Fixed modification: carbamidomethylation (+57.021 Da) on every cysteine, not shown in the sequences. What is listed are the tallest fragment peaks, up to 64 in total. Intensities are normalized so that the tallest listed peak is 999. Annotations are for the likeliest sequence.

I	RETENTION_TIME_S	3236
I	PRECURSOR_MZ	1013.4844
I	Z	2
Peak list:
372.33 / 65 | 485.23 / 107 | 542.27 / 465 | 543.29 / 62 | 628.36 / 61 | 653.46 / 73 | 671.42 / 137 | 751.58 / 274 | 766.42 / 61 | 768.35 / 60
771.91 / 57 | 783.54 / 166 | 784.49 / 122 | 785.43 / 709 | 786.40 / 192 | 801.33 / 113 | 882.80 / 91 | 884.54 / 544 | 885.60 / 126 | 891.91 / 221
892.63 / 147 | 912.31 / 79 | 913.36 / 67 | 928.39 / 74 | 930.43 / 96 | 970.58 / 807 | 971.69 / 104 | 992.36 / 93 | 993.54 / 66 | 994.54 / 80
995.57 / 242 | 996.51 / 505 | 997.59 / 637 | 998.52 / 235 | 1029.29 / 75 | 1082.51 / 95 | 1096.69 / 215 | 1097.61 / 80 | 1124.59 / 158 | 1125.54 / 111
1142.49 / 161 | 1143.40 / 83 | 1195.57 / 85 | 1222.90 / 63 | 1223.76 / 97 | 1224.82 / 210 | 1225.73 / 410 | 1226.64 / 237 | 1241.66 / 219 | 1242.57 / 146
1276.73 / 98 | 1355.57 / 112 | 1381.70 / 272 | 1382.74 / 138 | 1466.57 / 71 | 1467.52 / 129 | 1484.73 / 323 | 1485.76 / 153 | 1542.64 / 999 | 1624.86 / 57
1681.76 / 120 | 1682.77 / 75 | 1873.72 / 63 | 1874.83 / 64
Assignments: 542.27 = y4, 543.29 = y4 isotope, 628.36 = b7-NH3, 653.46 = y5-H2O, 671.42 = y5, 768.35 = y6-NH3, 785.43 = y6, 786.40 = y6 isotope, 801.33 = b9, 884.54 = y7, 885.60 = y7 isotope, 891.91 = y17^2+, 912.31 = b10-H2O, 930.43 = b10, 997.59 = y8, 998.52 = y8 isotope, 1096.69 = y9, 1097.61 = y9 isotope, 1124.59 = b12-H2O, 1142.49 = b12, 1143.40 = b12 isotope, 1225.73 = y10, 1226.64 = y10 isotope, 1241.66 = b13, 1242.57 = b13 isotope, 1355.57 = b14, 1381.70 = y12, 1382.74 = y12 isotope, 1484.73 = b15, 1485.76 = b15 isotope, 1624.86 = y15, 1681.76 = y16, 1682.77 = y16 isotope
First choice: NETGGGEGVEVLVNEPYEK(+6) (prob. 0.99)
Modified residues: a heavy SILAC label on K19; Mass error: -4.5 ppm; Source protein: Phosphatidylinositol transfer protein alpha isoform (Pitpna, P53810); Protein positions: 32-50; Species: Mus musculus; Neutral mass: 2024.954 Da; Stretches of unproven order: N1-E2, G5-E7, G8-V9, P16-K19

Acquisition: The sample was obtained from Mus musculus. Recorded for this sample: strain: TtT/GF; material: cultured cells; silac mix: vehicle (light) and TGFβ (heavy); fraction: fraction 2. Enzymatic digestion was performed using trypsin. What were the spectra measured on? LTQ Orbitrap. Expect fragment mass errors of up to 0.5 m/z.